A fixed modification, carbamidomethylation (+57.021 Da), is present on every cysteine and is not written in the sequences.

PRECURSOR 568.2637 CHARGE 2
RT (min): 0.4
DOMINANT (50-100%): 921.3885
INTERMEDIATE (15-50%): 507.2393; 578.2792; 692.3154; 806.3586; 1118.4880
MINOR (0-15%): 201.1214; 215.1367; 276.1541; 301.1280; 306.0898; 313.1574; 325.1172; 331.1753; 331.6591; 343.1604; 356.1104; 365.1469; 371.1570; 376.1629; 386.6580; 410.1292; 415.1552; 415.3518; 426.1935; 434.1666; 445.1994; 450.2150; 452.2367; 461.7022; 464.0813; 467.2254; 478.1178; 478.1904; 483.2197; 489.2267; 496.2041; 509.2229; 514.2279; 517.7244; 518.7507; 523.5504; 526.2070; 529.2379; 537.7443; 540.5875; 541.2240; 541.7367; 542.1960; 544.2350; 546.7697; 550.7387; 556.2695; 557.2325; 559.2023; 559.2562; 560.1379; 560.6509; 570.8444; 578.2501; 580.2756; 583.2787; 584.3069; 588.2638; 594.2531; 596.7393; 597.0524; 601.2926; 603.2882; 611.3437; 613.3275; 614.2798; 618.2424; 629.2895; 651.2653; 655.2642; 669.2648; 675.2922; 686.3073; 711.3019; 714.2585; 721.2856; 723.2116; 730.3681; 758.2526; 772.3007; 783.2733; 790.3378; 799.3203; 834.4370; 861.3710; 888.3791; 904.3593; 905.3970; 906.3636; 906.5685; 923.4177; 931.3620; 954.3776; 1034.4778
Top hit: TLDNNAGSSEK
Match confidence: high, 99%
Molecular formula: C44H74N14O21; Bond coverage: 8 of 10; From protein: Mitochondrial intermembrane space import and assembly protein 40 (MIA40, P36046); Location: 198-208; Organism: Saccharomyces cerevisiae; Order not fixed by the main ion series: E10-K11
Peak labels: y_9 = 921.3885 | y_8 = 806.3586 | y_5 = 507.2393 | y_6 = 578.2792 | y_7 = 692.3154 | y_4 = 450.2150 | b_2 = 215.1367 | y_10-NH3^2 = 509.2229 | y_9-NH3 = 904.3593 | prec-H2O^2 = 559.2562 | y_7-NH3 = 675.2922 | y_2 = 276.1541 | y_10 = 1034.4778 | b_4-H2O = 426.1935 | b_7 = 686.3073 | y_5-H2O = 489.2267 | internal-DNNA = 415.1552 | b_6 = 629.2895 | internal-LDN = 343.1604 | b_5-NH3 = 541.2240 | a_6 = 601.2926

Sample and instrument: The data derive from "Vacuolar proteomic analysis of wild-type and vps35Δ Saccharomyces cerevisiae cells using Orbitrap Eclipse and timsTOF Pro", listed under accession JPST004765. Sample from Saccharomyces cerevisiae. Label-free proteomics of vacuoles isolated from wild-type and vps35Δ (retromer-deficient) Saccharomyces cerevisiae BY4741 cells harvested at stationary phase. The aim is to identify retromer cargoes that accumulate on vacuoles when retromer fails and that promote vacuolar membrane curvature linked to lipid droplet degradation. Experimental condition: strain: BY4741; material: isolated vacuoles; genotype: wild type; time: stationary phase. Digest: trypsin.